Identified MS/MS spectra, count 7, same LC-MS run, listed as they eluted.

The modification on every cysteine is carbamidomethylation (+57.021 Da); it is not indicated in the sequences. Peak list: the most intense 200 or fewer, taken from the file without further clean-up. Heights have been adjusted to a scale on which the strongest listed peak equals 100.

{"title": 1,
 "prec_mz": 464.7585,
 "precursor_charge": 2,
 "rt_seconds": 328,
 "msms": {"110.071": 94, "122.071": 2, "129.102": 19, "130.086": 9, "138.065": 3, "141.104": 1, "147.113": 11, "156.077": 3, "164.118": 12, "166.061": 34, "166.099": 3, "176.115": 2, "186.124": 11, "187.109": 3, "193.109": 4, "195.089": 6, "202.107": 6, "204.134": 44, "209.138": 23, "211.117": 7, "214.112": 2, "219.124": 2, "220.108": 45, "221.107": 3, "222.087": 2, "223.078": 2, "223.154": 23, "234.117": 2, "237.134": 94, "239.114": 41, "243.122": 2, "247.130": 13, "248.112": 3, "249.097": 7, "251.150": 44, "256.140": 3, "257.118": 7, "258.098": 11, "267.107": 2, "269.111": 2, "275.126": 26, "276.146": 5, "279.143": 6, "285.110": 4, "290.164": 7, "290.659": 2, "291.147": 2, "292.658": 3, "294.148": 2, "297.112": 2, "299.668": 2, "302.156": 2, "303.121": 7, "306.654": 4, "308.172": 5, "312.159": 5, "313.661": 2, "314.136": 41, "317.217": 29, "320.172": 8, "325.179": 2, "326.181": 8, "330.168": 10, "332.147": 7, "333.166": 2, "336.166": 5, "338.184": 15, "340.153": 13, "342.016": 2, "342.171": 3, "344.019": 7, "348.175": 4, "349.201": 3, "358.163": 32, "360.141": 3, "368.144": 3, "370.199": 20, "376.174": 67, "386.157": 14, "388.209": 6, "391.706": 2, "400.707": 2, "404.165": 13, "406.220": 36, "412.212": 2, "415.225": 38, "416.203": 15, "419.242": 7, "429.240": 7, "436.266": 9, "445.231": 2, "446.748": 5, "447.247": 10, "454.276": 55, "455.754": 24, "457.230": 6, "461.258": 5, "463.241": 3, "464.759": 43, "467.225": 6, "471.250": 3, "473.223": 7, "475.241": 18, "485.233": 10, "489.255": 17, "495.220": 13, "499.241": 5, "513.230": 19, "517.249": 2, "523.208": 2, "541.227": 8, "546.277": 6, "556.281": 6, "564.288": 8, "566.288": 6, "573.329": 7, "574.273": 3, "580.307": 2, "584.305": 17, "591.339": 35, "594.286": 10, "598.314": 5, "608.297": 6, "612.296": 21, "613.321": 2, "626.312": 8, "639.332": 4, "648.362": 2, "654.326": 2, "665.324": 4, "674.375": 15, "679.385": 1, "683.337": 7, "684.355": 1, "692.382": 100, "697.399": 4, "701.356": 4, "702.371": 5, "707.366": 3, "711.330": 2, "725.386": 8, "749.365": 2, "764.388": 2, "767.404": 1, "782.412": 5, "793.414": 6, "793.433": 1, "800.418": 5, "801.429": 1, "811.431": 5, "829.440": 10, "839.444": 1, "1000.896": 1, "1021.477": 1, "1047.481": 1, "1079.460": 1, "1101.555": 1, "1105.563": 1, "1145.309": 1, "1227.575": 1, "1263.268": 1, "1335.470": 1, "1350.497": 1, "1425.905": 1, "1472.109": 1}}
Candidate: VHTHHLGK
Match confidence: high
Marked peaks: 110.071 (H immonium); 129.102 (y(1)-H2O); 130.086 (y(1)-NH3); 147.113 (y(1)); 186.124 (y(2)-H2O); 187.109 (y(2)-NH3); 204.134 (y(2)); 209.138 (a(2)); 219.124 (b(2)-H2O); 223.154 (internal HL-CO); 237.134 (b(2)); 239.114 (internal HT); 247.130 (internal HH-CO); 251.150 (internal HL); 275.126 (internal HH); 306.654 (b(5)++); 308.172 (internal HLG); 317.217 (y(3)); 320.172 (b(3)-H2O); 338.184 (b(3)); 358.163 (internal HTH-H2O); 376.174 (internal HTH); 388.209 (internal HHL); 391.706 (b(7)++); 406.220 (y(7)-H2O++); 415.225 (y(7)++); 436.266 (y(4)-H2O); 445.231 (internal HHLG); 447.247 (a(4)); 454.276 (y(4)); 455.754 (precursor-H2O++); 457.230 (b(4)-H2O); 464.759 (precursor++); 475.241 (b(4)); 489.255 (internal THHL); 513.230 (internal HTHH); 584.305 (a(5)); 591.339 (y(5)); 594.286 (b(5)-H2O); 612.296 (b(5)); 674.375 (y(6)-H2O); 692.382 (y(6)); 707.366 (b(6)-H2O); 725.386 (b(6)); 764.388 (b(7)-H2O); 782.412 (b(7)); 811.431 (y(7)-H2O); 829.440 (y(7))

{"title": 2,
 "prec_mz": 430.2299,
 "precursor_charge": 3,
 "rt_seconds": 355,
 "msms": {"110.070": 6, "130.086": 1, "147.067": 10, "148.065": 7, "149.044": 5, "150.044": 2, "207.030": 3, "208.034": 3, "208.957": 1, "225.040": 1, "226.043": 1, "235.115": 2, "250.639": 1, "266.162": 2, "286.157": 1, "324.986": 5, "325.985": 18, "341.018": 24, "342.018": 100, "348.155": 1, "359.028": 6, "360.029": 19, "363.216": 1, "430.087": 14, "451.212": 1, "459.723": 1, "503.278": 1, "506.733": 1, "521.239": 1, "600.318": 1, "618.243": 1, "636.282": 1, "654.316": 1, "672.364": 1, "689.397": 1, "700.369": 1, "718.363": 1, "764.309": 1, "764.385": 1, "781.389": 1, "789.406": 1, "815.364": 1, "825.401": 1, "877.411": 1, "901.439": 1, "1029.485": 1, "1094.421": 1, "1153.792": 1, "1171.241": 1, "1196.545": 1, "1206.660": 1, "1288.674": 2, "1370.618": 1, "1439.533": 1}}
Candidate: HKPHATNDQLK
Match confidence: fairly high
Marked peaks: 110.070 (H immonium); 130.086 (y(1)-NH3); 250.639 (b(4)++); 266.162 (b(2)); 286.157 (b(5)++); 363.216 (b(3)); 451.212 (b(8)++); 503.278 (y(4)); 506.733 (b(9)-NH3++); 672.364 (b(6)); 700.369 (y(6)-H2O); 718.363 (y(6)); 789.406 (y(7)); 901.439 (b(8)); 1029.485 (b(9)); 1288.674 (precursor)

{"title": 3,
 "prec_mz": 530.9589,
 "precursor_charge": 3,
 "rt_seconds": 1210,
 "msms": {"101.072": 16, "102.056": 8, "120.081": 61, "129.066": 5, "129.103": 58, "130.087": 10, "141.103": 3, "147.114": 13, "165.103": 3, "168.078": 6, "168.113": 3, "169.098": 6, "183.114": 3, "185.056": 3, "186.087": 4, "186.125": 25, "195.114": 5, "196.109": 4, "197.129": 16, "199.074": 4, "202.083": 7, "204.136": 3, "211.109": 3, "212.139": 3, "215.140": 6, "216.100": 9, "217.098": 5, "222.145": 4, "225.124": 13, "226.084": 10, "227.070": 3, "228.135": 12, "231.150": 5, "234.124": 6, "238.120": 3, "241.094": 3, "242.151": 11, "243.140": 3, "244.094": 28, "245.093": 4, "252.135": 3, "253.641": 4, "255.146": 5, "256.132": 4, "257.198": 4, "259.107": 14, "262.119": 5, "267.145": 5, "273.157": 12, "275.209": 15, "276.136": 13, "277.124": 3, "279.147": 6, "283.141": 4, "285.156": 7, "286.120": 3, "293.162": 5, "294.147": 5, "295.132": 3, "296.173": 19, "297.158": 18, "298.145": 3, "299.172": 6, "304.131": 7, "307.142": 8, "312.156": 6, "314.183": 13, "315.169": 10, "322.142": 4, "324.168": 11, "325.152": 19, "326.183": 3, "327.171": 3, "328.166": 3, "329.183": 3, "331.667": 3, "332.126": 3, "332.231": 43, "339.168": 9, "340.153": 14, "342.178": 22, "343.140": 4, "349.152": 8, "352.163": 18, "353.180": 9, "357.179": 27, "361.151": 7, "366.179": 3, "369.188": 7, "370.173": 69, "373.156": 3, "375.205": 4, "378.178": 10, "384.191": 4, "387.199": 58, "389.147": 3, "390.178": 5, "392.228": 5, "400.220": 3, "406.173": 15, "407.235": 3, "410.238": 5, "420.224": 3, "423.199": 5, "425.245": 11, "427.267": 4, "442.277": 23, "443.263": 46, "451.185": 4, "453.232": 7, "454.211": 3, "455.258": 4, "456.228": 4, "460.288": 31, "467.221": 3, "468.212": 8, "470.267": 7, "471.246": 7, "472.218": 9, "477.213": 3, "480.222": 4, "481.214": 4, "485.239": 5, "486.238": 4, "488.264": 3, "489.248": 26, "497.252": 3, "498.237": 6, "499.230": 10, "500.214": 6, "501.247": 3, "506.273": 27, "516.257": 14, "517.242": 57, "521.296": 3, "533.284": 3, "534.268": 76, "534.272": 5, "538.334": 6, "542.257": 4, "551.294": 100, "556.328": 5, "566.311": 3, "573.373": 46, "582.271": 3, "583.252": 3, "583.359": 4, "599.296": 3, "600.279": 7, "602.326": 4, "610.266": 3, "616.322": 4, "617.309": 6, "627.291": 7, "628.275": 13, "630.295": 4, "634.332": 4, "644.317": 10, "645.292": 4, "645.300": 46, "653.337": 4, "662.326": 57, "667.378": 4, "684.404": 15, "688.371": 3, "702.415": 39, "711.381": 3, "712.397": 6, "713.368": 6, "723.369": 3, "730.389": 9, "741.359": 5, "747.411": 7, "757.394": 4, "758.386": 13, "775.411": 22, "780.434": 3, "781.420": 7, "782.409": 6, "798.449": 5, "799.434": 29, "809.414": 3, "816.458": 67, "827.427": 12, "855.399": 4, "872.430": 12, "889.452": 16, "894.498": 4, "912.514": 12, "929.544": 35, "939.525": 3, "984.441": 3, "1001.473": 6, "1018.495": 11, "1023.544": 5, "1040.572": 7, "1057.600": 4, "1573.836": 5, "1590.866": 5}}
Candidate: KGSNFQLNELQGKK
Match confidence: high
Marked peaks: 101.072 (Q immonium); 102.056 (E immonium); 120.081 (F immonium); 129.103 (y(1)-H2O); 130.087 (y(1)-NH3); 147.114 (y(1)); 168.113 (b(2)-H2O); 169.098 (b(2)-NH3); 186.087 (internal QG); 186.125 (b(2)); 202.083 (internal SN); 216.100 (internal NE-CO); 226.084 (internal NE-H2O); 228.135 (internal LN); 234.124 (internal NF-CO); 242.151 (internal QL); 244.094 (internal NE); 255.146 (b(3)-H2O); 256.132 (b(3)-NH3); 257.198 (y(2)-H2O); 262.119 (internal NF); 273.157 (b(3)); 275.209 (y(2)); 276.136 (internal FQ); 299.172 (internal LQG); 314.183 (internal QGK); 331.667 (b(6)++); 332.231 (y(3)); 339.168 (internal LNE-H2O); 349.152 (internal SNF); 357.179 (internal LNE); 369.188 (b(4)-H2O); 370.173 (b(4)-NH3); 387.199 (b(4)); 390.178 (internal NFQ); 400.220 (y(7)-NH3++); 406.173 (internal GSNF); 427.267 (internal LQGK); 442.277 (y(4)-H2O); 443.263 (y(4)-NH3); 460.288 (y(4)); 477.213 (internal SNFQ); 485.239 (internal QLNE); 488.264 (y(13)+++); 506.273 (a(5)); 516.257 (b(5)-H2O); 517.242 (b(5)-NH3); 534.268 (b(5)); 573.373 (y(5)); 634.332 (a(6)); 644.317 (b(6)-H2O); 645.300 (b(6)-NH3); 662.326 (b(6)); 684.404 (y(6)-H2O); 702.415 (y(6)); 723.369 (y(13)-NH3++); 757.394 (b(7)-H2O); 758.386 (b(7)-NH3); 775.411 (b(7)); 798.449 (y(7)-H2O); 799.434 (y(7)-NH3); 816.458 (y(7)); 872.430 (b(8)-NH3); 889.452 (b(8)); 912.514 (y(8)-NH3); 929.544 (y(8)); 1001.473 (b(9)-NH3); 1018.495 (b(9)); 1040.572 (y(9)-NH3); 1057.600 (y(9)); 1590.866 (precursor)

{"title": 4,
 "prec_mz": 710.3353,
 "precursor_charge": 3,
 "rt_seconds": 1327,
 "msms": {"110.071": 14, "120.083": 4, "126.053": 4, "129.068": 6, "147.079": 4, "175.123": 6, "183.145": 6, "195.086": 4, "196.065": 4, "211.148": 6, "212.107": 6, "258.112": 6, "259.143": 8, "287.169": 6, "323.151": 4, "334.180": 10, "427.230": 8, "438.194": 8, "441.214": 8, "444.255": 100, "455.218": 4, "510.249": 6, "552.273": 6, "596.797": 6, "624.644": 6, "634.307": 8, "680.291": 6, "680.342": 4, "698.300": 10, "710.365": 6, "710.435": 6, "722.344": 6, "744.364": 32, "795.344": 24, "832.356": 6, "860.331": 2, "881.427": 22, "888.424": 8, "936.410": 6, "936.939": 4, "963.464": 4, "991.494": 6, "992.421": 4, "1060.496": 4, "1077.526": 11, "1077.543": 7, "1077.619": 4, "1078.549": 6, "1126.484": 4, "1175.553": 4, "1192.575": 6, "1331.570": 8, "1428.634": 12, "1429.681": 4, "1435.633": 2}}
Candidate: EQPPLEDQDPVHGQDPATR
Match confidence: fairly high
Marked peaks: 110.071 (H immonium); 175.123 (y(1)); 195.086 (internal HG); 258.112 (b(2)); 259.143 (y(2)-NH3); 427.230 (y(4)-NH3); 441.214 (y(8)++); 444.255 (y(4)); 455.218 (internal PLED); 596.797 (y(11)++); 698.300 (internal PLEDQD); 744.364 (y(7)); 881.427 (y(8)); 963.464 (y(9)-NH3); 1060.496 (y(10)-NH3); 1077.543 (y(10)); 1078.549 (y(10) isotope); 1175.553 (y(11)-NH3); 1192.575 (y(11)); 1435.633 (y(13))

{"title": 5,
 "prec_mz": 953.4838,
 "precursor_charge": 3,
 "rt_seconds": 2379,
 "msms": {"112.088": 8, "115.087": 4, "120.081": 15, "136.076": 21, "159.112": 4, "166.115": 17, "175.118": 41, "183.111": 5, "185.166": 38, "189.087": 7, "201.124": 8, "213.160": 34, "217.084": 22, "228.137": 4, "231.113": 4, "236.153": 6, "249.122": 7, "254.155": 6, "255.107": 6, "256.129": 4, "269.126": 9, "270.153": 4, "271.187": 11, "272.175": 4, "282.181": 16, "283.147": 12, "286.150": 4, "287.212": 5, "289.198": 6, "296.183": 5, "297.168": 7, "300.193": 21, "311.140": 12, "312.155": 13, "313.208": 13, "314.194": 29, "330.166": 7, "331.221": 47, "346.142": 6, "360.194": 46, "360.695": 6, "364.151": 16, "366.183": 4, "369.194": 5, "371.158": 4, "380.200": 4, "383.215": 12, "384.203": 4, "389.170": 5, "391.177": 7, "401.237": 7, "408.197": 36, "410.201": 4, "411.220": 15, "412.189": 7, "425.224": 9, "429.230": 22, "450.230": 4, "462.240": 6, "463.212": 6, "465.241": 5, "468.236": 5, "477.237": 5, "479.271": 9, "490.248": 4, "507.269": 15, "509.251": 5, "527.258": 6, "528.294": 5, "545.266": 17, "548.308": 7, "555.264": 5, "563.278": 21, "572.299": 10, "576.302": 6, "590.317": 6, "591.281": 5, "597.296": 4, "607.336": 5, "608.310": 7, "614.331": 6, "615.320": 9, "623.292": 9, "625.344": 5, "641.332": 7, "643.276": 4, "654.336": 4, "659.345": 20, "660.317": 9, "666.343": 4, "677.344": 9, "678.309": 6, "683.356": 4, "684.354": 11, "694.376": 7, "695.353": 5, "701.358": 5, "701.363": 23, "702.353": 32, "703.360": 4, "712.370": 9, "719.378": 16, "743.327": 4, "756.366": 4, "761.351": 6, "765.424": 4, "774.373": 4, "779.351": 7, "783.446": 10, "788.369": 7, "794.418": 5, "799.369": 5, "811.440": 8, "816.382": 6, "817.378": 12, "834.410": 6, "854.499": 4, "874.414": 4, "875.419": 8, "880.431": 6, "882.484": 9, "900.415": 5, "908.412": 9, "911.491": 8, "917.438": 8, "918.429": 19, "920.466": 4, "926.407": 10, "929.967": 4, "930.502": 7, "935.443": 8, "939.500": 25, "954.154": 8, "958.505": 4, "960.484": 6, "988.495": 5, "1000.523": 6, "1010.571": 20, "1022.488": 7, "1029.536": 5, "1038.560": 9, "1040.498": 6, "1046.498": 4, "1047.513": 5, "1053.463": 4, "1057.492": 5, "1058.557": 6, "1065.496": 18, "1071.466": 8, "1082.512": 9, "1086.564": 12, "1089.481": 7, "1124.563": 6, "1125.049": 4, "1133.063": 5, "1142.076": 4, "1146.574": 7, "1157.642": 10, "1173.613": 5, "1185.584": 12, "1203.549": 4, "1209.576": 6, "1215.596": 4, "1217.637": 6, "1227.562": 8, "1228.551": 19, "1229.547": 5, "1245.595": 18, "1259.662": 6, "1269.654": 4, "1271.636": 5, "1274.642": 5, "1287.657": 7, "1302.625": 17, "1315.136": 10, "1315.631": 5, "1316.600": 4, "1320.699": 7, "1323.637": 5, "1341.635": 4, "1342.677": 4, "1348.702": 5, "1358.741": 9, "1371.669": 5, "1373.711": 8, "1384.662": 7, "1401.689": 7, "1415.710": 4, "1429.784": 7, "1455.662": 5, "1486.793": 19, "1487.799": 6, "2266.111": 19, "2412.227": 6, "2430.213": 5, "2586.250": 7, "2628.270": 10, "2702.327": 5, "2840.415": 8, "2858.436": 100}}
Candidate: VLSEFPGNRVTSVAGVYFTDSSVDRR
Match confidence: fairly high
Marked peaks: 112.088 (R-NH3 immonium); 120.081 (F immonium); 136.076 (Y immonium); 166.115 (y(2)++); 175.118 (y(1)); 183.111 (internal LS-H2O); 185.166 (a(2)); 189.087 (internal TS); 201.124 (internal LS); 213.160 (b(2)); 217.084 (internal SE); 231.113 (internal FT-H2O); 249.122 (internal FT); 269.126 (internal PGN); 282.181 (b(3)-H2O); 300.193 (b(3)); 311.140 (internal YF); 312.155 (internal LSE-H2O); 313.208 (y(2)-H2O); 314.194 (y(2)-NH3); 330.166 (internal LSE); 331.221 (y(2)); 346.142 (internal SEF-H2O); 360.194 (y(6)++); 360.695 (y(6)++ isotope); 364.151 (internal SEF); 401.237 (a(4)); 411.220 (b(4)-H2O); 412.189 (internal YFT); 425.224 (internal PGNR); 429.230 (b(4)); 468.236 (y(8)++); 477.237 (internal LSEF); 528.294 (y(4)-NH3); 548.308 (a(5)); 576.302 (b(5)); 614.331 (y(5)-H2O); 615.320 (y(5)-NH3); 623.292 (y(10)++); 625.344 (internal PGNRVT); 701.363 (y(6)-H2O); 702.353 (y(6)-NH3); 703.360 (y(6)-NH3 isotope); 712.370 (b(7)-H2O); 719.378 (y(6)); 816.382 (y(7)-H2O); 817.378 (y(7)-NH3); 834.410 (y(7)); 880.431 (y(16)++); 917.438 (y(8)-H2O); 918.429 (y(8)-NH3); 920.466 (y(25)+++); 929.967 (y(17)++); 935.443 (y(8)); 1000.523 (b(9)); 1065.496 (y(9)-NH3); 1082.512 (y(9)); 1133.063 (y(21)-H2O++); 1142.076 (y(21)++); 1215.596 (y(22)++); 1227.562 (y(10)-H2O); 1228.551 (y(10)-NH3); 1229.547 (y(10)-NH3 isotope); 1245.595 (y(10)); 1269.654 (b(12)-H2O); 1271.636 (y(23)-NH3++); 1287.657 (b(12)); 1315.136 (y(24)-NH3++); 1315.631 (y(24)-NH3++ isotope); 1323.637 (y(24)++); 1342.677 (b(25)++); 1371.669 (y(25)-NH3++); 1384.662 (y(12)-NH3); 1401.689 (y(12)); 1455.662 (y(13)-NH3); 2266.111 (y(21)-NH3); 2412.227 (y(22)-H2O); 2430.213 (y(22)); 2628.270 (y(24)-H2O); 2858.436 (precursor)

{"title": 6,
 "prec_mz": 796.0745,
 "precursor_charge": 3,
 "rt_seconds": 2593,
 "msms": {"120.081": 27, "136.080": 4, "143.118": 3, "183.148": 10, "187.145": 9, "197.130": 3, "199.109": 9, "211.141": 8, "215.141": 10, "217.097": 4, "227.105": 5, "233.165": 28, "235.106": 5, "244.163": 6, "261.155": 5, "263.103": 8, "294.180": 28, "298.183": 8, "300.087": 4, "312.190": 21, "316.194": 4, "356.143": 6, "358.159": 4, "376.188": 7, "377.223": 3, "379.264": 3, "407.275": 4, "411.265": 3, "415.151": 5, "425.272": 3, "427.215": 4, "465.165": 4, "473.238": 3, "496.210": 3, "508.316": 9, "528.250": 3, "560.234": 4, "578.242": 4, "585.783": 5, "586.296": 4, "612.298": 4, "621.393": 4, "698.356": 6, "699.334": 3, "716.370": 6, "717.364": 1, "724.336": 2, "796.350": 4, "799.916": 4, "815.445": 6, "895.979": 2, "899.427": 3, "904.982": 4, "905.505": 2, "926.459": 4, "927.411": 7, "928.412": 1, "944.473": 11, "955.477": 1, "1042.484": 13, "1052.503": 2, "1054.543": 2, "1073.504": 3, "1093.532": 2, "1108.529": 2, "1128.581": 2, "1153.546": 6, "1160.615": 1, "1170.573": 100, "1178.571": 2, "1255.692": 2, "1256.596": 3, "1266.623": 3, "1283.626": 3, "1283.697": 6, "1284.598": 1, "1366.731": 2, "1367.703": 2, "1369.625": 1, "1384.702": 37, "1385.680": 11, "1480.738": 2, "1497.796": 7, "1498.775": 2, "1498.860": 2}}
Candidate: LFDSDPITITIPEEVSRDNPK
Match confidence: high
Marked peaks: 120.081 (F immonium); 183.148 (internal PI-CO); 211.141 (internal PI); 233.165 (a(2)); 235.106 (internal FD-CO); 244.163 (y(2)); 261.155 (b(2)); 263.103 (internal FD); 294.180 (internal PIT-H2O); 312.190 (internal PIT); 356.143 (internal PEE); 358.159 (internal EEV); 376.188 (b(3)); 425.272 (internal PITI); 427.215 (internal DPIT); 473.238 (y(4)); 528.250 (y(9)-H2O++); 560.234 (b(5)-H2O); 578.242 (b(5)); 585.783 (y(10)++); 612.298 (y(5)-NH3); 698.356 (y(6)-H2O); 699.334 (y(6)-NH3); 716.370 (y(6)); 799.916 (y(14)++); 815.445 (y(7)); 895.979 (y(16)-H2O++); 904.982 (y(16)++); 926.459 (y(8)-H2O); 944.473 (y(8)); 1054.543 (y(19)-H2O++); 1073.504 (y(9)); 1153.546 (y(10)-NH3); 1170.573 (y(10)); 1266.623 (y(11)-NH3); 1283.626 (y(11)); 1367.703 (y(12)-NH3); 1384.702 (y(12)); 1480.738 (y(13)-NH3); 1497.796 (y(13))

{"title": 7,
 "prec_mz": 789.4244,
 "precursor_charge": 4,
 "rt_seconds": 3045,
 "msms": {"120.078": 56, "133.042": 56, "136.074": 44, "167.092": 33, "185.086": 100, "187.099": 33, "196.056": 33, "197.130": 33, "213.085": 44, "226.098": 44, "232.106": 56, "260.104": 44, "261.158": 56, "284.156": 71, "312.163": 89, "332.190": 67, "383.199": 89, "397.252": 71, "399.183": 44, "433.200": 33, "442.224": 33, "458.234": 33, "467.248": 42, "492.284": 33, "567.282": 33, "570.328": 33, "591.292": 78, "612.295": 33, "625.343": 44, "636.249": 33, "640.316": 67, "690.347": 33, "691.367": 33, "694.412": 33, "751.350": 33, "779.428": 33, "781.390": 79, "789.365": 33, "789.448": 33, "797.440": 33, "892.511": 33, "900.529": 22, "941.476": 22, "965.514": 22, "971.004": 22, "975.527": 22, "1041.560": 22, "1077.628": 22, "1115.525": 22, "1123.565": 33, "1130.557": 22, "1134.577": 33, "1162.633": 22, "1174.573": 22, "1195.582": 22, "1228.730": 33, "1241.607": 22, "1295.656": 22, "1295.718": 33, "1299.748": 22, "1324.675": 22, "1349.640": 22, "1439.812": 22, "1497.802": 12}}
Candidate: DPVAPSVLLFPPSKEELTTGTATIVCVANK
Match confidence: fairly high
Marked peaks: 120.078 (F immonium); 133.042 (C(cam) immonium); 213.085 (b(2)); 261.158 (y(2)); 284.156 (a(3)); 332.190 (y(3)); 383.199 (b(4)); 567.282 (b(6)); 591.292 (y(5)); 690.347 (y(6)); 779.428 (b(8)); 892.511 (b(9)); 975.527 (y(9)); 1123.565 (y(21)-NH3++)

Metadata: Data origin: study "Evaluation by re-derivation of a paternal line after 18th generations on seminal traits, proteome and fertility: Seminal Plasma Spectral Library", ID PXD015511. Taxonomy: Oryctolagus cuniculus. The study asks whether 18 generations of selection for daily weight gain in a paternal rabbit line changed semen traits, the seminal plasma and sperm proteome, and fertility, by comparing two groups re-derived from vitrified embryos. These runs form a spectral library: a pool of seminal plasma from both groups, split into gel slices and run in data-dependent mode to support later SWATH quantification. The sample: strain: paternal line R; material: seminal plasma; extract: 1D SDS-PAGE gel slices, in-gel trypsin digest. Proteins were proteolysed with trypsin. Spectra were acquired on TripleTOF 5600.